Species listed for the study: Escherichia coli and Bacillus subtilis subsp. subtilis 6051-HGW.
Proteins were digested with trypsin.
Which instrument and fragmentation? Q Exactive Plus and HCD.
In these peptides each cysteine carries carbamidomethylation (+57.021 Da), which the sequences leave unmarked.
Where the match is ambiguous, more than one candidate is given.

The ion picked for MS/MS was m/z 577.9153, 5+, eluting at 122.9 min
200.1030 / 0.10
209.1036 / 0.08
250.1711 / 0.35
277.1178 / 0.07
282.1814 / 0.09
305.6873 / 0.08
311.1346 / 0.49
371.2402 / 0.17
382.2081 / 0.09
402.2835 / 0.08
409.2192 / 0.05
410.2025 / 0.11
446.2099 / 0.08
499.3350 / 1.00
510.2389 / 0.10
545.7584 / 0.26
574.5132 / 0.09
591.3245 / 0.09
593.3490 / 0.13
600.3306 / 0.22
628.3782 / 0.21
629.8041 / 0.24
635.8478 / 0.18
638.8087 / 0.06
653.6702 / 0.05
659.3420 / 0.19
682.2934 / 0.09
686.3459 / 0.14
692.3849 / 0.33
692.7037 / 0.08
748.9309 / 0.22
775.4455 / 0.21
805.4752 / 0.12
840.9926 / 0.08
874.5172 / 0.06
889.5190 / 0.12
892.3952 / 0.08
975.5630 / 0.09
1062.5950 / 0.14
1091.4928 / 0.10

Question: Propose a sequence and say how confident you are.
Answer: QAQVVMHDQAPALIIAHSTVFEPVRK (0.99)

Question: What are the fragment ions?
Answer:
200.1030 → b2
209.1036 → int(AH)
250.1711 → y4(2+)
277.1178 → int(FE)
282.1814 → int(PAL)
305.6873 → y5-18(2+)
311.1346 → b3-17
402.2835 → y3
409.2192 → b4-18
410.2025 → b4-17
446.2099 → b8-18(2+)
499.3350 → y4
510.2389 → b9-18(2+)
545.7584 → b10-18(2+)
574.5132 → prec-17(5+)
591.3245 → y10-18(2+)
593.3490 → y16(3+)
600.3306 → y10(2+)
628.3782 → y5
629.8041 → b12-18(2+)
635.8478 → y11(2+)
638.8087 → b12(2+)
686.3459 → b13-18(2+)
692.3849 → y12(2+)
748.9309 → y13(2+)
775.4455 → y6
805.4752 → y14(2+)
840.9926 → y15(2+)
874.5172 → y7
889.5190 → y16(2+)
892.3952 → b8-17
975.5630 → y8
1062.5950 → y9
1091.4928 → b10-17

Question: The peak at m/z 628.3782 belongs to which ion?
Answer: m/z 628.3782: y5, the last 5 residues (EPVRK), charge 1+.

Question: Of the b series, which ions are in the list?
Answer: b2 and b12.